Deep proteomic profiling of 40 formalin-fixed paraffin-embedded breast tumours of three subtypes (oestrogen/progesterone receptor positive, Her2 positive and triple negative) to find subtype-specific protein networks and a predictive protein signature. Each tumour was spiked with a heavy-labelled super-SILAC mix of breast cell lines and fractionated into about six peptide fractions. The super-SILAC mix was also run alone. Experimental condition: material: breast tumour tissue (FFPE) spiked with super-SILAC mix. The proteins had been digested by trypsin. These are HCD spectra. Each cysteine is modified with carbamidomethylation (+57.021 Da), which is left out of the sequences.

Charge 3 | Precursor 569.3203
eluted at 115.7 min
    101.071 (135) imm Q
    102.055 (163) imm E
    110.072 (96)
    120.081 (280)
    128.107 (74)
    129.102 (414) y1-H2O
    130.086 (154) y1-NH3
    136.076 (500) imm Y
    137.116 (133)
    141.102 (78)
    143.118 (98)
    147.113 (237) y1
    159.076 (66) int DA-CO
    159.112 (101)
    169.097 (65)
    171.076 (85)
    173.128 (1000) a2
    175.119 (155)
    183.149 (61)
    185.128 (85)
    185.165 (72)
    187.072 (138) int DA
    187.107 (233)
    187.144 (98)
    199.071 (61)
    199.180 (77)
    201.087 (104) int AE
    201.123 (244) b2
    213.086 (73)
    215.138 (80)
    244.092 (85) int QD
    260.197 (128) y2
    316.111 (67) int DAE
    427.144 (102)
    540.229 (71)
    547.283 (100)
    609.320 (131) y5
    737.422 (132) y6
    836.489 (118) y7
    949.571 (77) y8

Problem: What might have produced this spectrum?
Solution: SIQDAELLVKGYEIK
Match confidence: 0.99
Could also be: -